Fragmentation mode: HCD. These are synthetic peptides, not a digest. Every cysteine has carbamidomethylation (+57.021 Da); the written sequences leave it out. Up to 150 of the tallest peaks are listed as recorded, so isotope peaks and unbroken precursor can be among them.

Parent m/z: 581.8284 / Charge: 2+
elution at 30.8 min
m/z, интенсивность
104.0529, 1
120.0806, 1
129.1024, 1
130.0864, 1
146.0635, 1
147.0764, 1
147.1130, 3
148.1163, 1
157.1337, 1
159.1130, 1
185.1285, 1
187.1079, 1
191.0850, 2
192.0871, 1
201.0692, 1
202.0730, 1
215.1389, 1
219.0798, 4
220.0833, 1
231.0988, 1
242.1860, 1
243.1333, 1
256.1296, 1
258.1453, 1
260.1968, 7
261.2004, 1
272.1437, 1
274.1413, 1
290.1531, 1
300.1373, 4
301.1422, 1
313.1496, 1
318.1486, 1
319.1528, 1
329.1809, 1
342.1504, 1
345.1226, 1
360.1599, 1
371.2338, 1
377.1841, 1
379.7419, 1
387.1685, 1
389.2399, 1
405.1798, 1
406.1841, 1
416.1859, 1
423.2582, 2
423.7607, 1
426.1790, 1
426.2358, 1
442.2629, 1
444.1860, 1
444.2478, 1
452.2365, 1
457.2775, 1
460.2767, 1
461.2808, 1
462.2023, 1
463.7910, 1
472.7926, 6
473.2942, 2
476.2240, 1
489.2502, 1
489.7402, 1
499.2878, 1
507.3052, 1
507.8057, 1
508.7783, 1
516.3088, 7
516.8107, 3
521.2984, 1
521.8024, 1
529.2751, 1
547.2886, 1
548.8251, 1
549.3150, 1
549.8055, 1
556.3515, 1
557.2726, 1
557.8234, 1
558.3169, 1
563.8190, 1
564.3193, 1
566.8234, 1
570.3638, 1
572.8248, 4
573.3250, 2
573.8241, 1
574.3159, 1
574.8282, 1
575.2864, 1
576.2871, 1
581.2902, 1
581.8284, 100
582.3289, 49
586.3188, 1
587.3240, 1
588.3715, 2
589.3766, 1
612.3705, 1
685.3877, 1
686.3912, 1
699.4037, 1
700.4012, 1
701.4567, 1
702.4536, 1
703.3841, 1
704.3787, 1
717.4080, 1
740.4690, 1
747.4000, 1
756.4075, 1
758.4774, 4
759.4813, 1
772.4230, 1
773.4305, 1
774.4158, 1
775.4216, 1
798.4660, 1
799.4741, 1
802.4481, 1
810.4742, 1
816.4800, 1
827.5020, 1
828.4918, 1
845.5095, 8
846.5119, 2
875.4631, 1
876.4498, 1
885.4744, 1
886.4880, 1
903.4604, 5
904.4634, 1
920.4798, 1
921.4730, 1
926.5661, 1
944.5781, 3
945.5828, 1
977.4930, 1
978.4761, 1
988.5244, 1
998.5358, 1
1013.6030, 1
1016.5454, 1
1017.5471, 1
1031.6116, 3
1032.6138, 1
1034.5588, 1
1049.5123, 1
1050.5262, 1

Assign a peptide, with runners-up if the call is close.
1. MSVSGLKAELK (confidence 0.99)

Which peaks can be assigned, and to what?
104.05 is imm(M), 129.10 is y1-H2O, 130.09 is y1-NH3, 147.11 is y1, 148.12 is y1 M+1, 159.11 is int SV-CO, 187.11 is int SV, 191.09 is a2, 192.09 is a2 M+1, 201.07 is b2-H2O, 202.07 is b2-H2O M+1, 215.14 is int EL-CO, 219.08 is b2, 220.08 is b2 M+1, 242.19 is y2-H2O, 243.13 is int EL, 256.13 is int SVS-H2O, 258.15 is int SGL, 260.20 is y2, 261.20 is y2 M+1, 274.14 is int SVS, 290.15 is a3, 300.14 is b3-H2O, 301.14 is b3-H2O M+1, 318.15 is b3, 319.15 is b3 M+1, 329.18 is int KAE, 377.18 is a4, 379.74 is y7++, 387.17 is b4-H2O, 389.24 is y3, 405.18 is b4, 406.18 is b4 M+1, 423.26 is y8++, 423.76 is y8++ M+1, 442.26 is y4-H2O, 452.24 is b9++, 460.28 is y4, 461.28 is y4 M+1, 462.20 is b5, 463.79 is y9-H2O++, 472.79 is y9++, 473.29 is y9++ M+1, 507.31 is y10-H2O++, 507.81 is y10-H2O++ M+1, 508.78 is b10++, 516.31 is y10++, 516.81 is y10++ M+1, 547.29 is a6, 557.27 is b6-H2O, 570.36 is y5-H2O, 572.82 is precursor-H2O++, 573.33 is precursor-H2O++ M+1, 573.82 is precursor-H2O++ M+2, 575.29 is b6, 576.29 is b6 M+1, 581.83 is precursor++, 582.33 is precursor++ M+1, 588.37 is y5, 589.38 is y5 M+1, 701.46 is y6, 702.45 is y6 M+1, 703.38 is b7, 740.47 is y7-H2O, 756.41 is b8-H2O, 758.48 is y7, 759.48 is y7 M+1, 774.42 is b8, 775.42 is b8 M+1, 827.50 is y8-H2O, 845.51 is y8, 846.51 is y8 M+1, 875.46 is a9, 903.46 is b9, 904.46 is b9 M+1, 926.57 is y9-H2O, 944.58 is y9, 945.58 is y9 M+1, 998.54 is b10-H2O, 1013.60 is y10-H2O, 1016.55 is b10, 1017.55 is b10 M+1, 1031.61 is y10, 1032.61 is y10 M+1

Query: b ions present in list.
b2, b3, b4, b5, b6, b7, b8, b9 and b10.

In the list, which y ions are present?
y1, y2, y3, y4, y5, y6, y7, y8, y9 and y10.

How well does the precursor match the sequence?
The deviation from the calculated m/z of 581.8286 is -0.4 ppm.

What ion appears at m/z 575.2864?
It is b6 at m/z 575.2864: the first 6 residues (MSVSGL), charge 1+.